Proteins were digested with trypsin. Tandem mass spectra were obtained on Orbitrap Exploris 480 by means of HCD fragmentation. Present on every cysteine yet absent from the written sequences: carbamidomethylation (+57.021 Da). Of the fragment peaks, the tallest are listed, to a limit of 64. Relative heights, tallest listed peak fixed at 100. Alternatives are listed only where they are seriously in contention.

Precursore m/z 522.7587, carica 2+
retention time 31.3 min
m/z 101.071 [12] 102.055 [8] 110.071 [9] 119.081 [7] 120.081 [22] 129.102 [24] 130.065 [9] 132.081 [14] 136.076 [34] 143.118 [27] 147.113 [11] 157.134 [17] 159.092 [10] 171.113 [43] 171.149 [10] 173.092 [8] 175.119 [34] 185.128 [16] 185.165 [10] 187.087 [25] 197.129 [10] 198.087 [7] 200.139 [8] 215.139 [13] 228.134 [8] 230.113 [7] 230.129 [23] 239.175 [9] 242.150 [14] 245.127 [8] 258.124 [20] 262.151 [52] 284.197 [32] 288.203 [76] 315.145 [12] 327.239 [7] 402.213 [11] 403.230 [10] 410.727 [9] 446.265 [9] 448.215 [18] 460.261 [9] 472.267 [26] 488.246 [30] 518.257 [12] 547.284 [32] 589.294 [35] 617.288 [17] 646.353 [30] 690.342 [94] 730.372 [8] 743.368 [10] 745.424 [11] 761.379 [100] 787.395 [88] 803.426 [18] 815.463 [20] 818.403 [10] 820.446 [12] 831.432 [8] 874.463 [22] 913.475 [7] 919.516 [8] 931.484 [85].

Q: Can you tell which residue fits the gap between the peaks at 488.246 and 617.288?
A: Taking the difference yields 129.042, in agreement with glutamate (E), residue mass 129.043.

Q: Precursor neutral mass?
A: (m/z − 1.00728) × 2 = 1043.503 Da.

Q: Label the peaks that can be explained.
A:
  102.055 imm E
  159.092 imm W
  175.119 y1
  230.129 a2
  245.127 y2-NH3
  258.124 b2
  262.151 y2
  315.145 b3
  488.246 y4
  617.288 y5
  730.372 y6
  787.395 y7

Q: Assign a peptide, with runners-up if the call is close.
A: AWGLEPESR (confidence 99%)
Probably mixed in: IGLATADDIR/2 at m/z 522.79, with b2 171.113, b3 284.197, y2 288.203, y3 403.230, y4 518.257, y5 589.294, y6 690.342, y7 761.379, y8 874.463, y9 931.484